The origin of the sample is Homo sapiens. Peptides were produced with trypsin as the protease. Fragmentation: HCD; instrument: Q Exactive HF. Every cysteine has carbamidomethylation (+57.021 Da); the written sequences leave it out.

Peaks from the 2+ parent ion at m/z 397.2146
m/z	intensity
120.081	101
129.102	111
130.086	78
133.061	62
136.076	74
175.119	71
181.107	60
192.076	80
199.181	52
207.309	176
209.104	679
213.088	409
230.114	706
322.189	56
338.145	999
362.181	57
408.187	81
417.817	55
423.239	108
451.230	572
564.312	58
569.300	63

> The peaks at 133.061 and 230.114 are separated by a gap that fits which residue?
The match is proline (P): gap 97.053, residue mass 97.053.

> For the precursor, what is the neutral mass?
Neutral mass: 792.415 Da; formula: (m/z − 1.00728) × 2.

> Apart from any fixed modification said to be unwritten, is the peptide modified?
No.

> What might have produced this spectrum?
AHEILPN (98%)

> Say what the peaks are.
m/z 133.061: y1
m/z 230.114: y2
m/z 209.104: b2
m/z 338.145: b3
m/z 451.230: b4
m/z 564.312: b5
m/z 213.088: y2-NH3
m/z 181.107: a2

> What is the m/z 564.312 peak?
It is b5 at m/z 564.312: the first 5 residues (AHEIL), charge 1+.

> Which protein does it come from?
T-complex protein 1 subunit theta (CCT8, P50990), residues 139 to 145.

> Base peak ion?
For m/z 338.145, the assignment is b3: the first 3 residues (AHE), charge 1+.